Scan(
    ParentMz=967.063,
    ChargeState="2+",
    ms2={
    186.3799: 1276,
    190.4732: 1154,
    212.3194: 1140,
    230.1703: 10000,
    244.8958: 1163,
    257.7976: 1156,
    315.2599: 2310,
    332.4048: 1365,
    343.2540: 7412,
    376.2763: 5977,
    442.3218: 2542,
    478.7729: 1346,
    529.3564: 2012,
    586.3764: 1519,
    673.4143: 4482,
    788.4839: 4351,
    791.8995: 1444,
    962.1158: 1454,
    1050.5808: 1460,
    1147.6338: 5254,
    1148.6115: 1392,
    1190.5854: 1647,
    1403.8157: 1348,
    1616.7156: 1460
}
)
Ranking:
* [TMT6plex]-LVSGSLPFDGQNLK[TMT6plex]	99%
Modifications: a TMT 6/10/11-plex tag on the N-terminus and a TMT 6/10/11-plex tag on K14
Calculated monoisotopic mass: 1932.1086 Da
Explained intensity: 73%
Cleavages seen: 9 of 13
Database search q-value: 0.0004
Precursor neutral mass: 1932.111 Da
Residues whose order the peaks leave open: F8-D9, G10-L13
Peaks accounted for: whole tag (230.1703); a1 (315.2599); b1 (343.2540); y1 (376.2763); b2 (442.3218); b3 (529.3564); b4 (586.3764); b5 (673.4143); y5 (788.4839); y7 (1050.5808); y8 (1147.6338)

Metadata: Biological source: Homo sapiens. Proteins were proteolysed with trypsin.